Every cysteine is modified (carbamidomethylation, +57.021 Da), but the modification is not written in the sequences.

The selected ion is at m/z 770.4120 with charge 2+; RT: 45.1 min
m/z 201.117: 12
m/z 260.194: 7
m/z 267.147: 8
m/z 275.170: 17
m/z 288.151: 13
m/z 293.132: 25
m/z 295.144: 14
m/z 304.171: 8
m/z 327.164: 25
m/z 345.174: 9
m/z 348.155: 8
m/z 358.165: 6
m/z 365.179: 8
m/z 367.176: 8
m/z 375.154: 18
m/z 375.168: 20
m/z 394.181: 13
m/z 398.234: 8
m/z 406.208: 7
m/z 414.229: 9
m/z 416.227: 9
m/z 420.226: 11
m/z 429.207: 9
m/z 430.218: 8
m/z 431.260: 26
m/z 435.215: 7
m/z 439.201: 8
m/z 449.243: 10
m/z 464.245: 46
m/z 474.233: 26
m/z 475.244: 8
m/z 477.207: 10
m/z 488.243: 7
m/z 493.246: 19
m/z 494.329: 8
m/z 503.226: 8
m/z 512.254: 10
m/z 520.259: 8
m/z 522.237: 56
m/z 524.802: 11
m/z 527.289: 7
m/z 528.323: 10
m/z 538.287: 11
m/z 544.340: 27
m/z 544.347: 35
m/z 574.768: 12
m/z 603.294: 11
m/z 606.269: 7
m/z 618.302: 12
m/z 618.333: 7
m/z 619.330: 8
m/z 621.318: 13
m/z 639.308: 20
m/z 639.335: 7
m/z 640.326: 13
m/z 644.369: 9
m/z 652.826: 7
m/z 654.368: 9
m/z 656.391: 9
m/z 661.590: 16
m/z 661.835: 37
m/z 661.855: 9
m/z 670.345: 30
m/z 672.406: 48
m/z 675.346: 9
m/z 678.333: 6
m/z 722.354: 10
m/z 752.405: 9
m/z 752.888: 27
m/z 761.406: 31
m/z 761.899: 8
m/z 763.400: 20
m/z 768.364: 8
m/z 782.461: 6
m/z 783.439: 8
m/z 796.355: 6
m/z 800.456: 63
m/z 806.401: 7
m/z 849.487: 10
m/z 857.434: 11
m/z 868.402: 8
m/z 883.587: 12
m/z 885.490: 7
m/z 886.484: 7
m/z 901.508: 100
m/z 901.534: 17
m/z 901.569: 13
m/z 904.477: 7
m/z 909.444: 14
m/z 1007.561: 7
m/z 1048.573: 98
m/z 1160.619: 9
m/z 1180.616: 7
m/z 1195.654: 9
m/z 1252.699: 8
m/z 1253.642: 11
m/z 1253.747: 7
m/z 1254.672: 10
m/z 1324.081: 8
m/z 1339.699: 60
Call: TVSGFFTQQLNGLK (near certain)
PTMs: none
Share of listed intensity explained: 45%
Bond coverage: 10 of 13
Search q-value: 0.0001
From protein: Acetylornithine aminotransferase 2 (argD2, Q9A652)
Residues: 312-325
Observed mass: 1538.809 Da
Stretches of unproven order: T1-V2, N11-G12, L13-K14
Fragment annotation: 260.19: y(2), 431.26: y(4), 544.35: y(5), 672.41: y(6), 800.46: y(7), 901.51: y(8), 1048.57: y(9), 524.80: y(9)^2, 1195.65: y(10), 1339.70: y(12), 670.35: y(12)^2, 288.15: b(3), 345.17: b(4), 639.31: b(6), 414.23: y(4)-NH3, 783.44: y(7)-NH3, 618.33: y(11)-NH3^2, 661.84: y(12)-NH3^2, 327.16: b(4)-H2O, 474.23: b(5)-H2O, 722.35: b(7)-H2O, 761.41: precursor-H2O^2, 761.90: precursor-NH3^2, 267.15: int. FF-CO, 295.14: int. FF

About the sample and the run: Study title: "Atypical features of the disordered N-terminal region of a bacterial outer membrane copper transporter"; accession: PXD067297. The sample was sourced from Caulobacter vibrioides NA1000. The sample: strain: NA1000; medium: PYE. enzyme=trypsin. Instrument = timsTOF Pro.